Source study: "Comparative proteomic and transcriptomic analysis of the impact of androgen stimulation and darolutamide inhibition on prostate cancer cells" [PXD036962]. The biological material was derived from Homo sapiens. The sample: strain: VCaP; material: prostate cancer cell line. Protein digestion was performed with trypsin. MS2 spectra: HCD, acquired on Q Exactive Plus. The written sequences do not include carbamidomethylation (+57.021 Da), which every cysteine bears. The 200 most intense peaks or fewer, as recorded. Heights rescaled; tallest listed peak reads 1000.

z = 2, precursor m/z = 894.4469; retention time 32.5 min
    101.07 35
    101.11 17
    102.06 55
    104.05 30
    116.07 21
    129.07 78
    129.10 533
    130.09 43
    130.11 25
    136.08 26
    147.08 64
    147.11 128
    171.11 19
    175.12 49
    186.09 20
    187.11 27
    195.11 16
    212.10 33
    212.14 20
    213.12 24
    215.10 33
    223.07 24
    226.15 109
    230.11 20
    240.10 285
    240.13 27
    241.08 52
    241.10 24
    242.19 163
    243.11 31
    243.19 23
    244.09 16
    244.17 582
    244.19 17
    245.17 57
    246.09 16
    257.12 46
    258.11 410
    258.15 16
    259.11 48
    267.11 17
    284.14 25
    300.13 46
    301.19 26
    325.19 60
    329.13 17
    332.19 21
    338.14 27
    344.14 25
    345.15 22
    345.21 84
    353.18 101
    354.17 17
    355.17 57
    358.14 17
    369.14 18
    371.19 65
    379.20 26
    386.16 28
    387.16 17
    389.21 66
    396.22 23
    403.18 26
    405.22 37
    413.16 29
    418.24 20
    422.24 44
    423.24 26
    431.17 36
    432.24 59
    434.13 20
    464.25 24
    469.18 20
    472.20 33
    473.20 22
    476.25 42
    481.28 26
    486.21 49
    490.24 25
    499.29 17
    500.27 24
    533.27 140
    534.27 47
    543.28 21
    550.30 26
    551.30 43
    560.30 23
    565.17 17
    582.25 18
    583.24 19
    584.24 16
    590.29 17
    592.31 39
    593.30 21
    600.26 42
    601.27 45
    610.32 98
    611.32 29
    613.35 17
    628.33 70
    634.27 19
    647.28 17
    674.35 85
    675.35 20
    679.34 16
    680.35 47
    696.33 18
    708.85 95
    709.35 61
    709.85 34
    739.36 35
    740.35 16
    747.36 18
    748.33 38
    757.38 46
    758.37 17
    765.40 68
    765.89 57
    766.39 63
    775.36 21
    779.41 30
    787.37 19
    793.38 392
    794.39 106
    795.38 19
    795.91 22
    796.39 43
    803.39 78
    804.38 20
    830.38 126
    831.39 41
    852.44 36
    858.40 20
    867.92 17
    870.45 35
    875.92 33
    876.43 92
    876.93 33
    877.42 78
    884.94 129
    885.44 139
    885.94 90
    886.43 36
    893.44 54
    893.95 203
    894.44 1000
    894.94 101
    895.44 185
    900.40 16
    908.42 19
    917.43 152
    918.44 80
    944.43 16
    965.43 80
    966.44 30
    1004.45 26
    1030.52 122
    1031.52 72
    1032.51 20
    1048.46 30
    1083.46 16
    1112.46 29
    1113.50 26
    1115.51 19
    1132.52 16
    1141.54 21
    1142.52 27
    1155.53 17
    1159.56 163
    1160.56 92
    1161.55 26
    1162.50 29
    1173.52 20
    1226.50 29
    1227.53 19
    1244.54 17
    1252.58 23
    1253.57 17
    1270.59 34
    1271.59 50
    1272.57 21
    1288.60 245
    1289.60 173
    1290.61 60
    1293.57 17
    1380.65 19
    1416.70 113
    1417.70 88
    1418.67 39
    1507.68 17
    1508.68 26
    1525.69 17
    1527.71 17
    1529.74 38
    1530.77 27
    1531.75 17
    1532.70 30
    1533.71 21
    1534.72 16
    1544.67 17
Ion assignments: Imm-Q (101.07), Imm-K (101.11), a1 (102.06), y1-H2O (129.10), y1-NH3 (130.09), y1-H2O M+1 (130.11), y1 (147.11), y2-H2O (226.15), a2 (230.11), b2-H2O (240.10), b2-NH3 (241.08), b2-H2O M+1 (241.10), internal LK (242.19), internal NQ (243.11), internal LK M+1 (243.19), internal NE (244.09), y2 (244.17), y2 M+1 (245.17), b2 (258.11), b2 M+1 (259.11), y3 (345.21), b3-H2O (353.18), b3 (371.19), y4 (432.24), b4-H2O (481.28), b4 (499.29), internal LKEE (500.27), y5-NH3 (543.28), y5 (560.30), b5-H2O (610.32), b5 (628.33), y6 (674.35), y6 M+1 (675.35), y12++ (708.85), y12++ M+1 (709.35), y12++ M+2 (709.85), b6-H2O (739.36), b6-NH3 (740.35), b6 (757.38), y13++ (765.40), y13++ M+1 (765.89), y13++ M+2 (766.39), y7 (803.39), y7 M+1 (804.38), b7-H2O (852.44), b7 (870.45), precursor-H2O++ (884.94), precursor-H2O++ M+1 (885.44), precursor-H2O++ M+2 (885.94), precursor++ (893.95), precursor++ M+1 (894.44), y8-NH3 (900.40), y8 (917.43), y8 M+1 (918.44), y9 (1030.52), y9 M+1 (1031.52), y9 M+2 (1032.51), y10-H2O (1141.54), y10-NH3 (1142.52), y10 (1159.56), y10 M+1 (1160.56), y11-H2O (1270.59), y11-H2O M+1 (1271.59), y11 (1288.60), y11 M+1 (1289.60), y11 M+2 (1290.61), y12 (1416.70), y12 M+1 (1417.70)
Candidates, best first:
  EQLKEELNENQSTPK with an M+1 precursor: 90%
Molecular formula: C74H123N21O30; Monoisotopic mass: 1785.8745 Da; Explained intensity: 60%; Bond coverage: 13 of 14; Observed mass: 1786.879 Da (M+1 peak)